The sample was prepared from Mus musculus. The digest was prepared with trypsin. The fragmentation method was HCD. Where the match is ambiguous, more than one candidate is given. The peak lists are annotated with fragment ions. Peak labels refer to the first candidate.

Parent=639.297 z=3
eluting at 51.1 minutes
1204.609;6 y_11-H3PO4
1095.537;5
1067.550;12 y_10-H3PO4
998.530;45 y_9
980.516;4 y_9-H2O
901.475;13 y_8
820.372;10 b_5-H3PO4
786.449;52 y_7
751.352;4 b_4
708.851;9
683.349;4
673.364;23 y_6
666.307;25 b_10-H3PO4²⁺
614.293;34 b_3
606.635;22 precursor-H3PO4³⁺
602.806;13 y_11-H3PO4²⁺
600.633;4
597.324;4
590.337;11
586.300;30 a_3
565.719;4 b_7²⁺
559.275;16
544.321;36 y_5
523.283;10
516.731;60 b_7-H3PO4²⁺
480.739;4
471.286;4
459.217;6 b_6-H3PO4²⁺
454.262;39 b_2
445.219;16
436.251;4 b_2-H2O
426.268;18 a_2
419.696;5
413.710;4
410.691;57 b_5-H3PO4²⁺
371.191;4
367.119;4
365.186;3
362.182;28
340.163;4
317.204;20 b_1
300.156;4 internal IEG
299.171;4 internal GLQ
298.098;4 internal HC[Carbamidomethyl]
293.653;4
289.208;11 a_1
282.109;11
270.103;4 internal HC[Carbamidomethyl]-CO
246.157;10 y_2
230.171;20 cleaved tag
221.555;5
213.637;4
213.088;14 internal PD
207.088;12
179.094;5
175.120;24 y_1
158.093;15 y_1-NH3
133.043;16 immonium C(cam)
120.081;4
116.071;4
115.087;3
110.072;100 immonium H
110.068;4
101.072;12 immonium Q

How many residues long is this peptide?
It has 14 residues.

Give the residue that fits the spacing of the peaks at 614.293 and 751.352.
The gap equals 137.059 and corresponds to histidine (H), which has a residue mass of 137.059.

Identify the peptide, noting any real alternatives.
[TMT6plex]-SHC[Carbamidomethyl]HS[Phospho]PDIEGLQAR (confidence 0.99)